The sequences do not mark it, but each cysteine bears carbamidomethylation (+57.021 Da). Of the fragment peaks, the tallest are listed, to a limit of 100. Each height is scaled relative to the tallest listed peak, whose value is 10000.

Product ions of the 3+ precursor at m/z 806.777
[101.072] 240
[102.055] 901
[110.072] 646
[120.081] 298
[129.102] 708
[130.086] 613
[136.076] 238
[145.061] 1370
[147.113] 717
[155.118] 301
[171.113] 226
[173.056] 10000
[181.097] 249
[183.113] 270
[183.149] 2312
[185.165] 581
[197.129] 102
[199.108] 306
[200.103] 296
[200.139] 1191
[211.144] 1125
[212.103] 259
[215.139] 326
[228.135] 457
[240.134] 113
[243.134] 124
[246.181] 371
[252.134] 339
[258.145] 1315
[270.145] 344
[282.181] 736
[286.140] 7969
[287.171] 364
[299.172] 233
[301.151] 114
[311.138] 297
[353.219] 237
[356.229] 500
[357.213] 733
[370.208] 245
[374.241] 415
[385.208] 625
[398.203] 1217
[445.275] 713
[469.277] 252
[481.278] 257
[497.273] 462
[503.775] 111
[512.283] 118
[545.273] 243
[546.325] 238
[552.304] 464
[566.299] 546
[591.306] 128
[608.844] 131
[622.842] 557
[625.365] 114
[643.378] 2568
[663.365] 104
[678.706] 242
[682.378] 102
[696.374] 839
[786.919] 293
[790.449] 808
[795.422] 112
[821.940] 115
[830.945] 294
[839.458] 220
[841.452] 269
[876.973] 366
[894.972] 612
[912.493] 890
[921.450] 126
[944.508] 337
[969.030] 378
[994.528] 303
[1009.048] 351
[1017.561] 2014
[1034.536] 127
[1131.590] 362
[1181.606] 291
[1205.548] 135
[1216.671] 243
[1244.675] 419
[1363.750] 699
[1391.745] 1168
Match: [+43.0058]-ELVPIAAQLDREHLFPTAQVK
Conf.: 90%
PTMs: carbamylation on the N-terminus; Formula: C109H176N30O32; Calculated monoisotopic mass: 2417.3067 Da; Matched intensity: 79%; Protein's organism: Mus musculus; Measured neutral mass: 2417.309 Da
Assigned peaks: 101.072 (imm(Q)); 102.055 (imm(E)); 110.072 (imm(H)); 120.081 (imm(F)); 129.102 (y1-18); 130.086 (y1-17); 145.061 (a1); 147.113 (y1); 171.113 (internal PT-28); 173.056 (b1); 181.097 (internal PT-18); 183.149 (internal PI-28); 197.129 (internal VP); 199.108 (internal PT); 200.103 (internal AQ); 200.139 (internal QV-28); 211.144 (internal PI); 228.135 (internal QV); 246.181 (y2); 252.134 (internal PTA-18); 258.145 (a2); 270.145 (internal PTA); 282.181 (internal PIA); 286.140 (b2); 299.172 (internal AQV); 301.151 (internal TAQ); 353.219 (internal PIAA); 356.229 (y3-18); 357.213 (a3); 374.241 (y3); 385.208 (b3); 398.203 (internal PTAQ); 445.275 (y4); 481.278 (internal PIAAQ); 497.273 (internal PTAQV); 512.283 (y9-17^2+); 546.325 (y5); 625.365 (y6-18); 643.378 (y6); 663.365 (y11^2+); 678.706 (y18^3+); 790.449 (y7); 841.452 (y14^2+); 876.973 (y15^2+); 912.493 (y16^2+); 969.030 (y17^2+); 1009.048 (y18-17^2+); 1017.561 (y18^2+)

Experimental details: The sample under study is from Mus musculus. The sample: fraction: SAX fraction pH 3. Enzyme: trypsin. The experiment used HCD for fragmentation.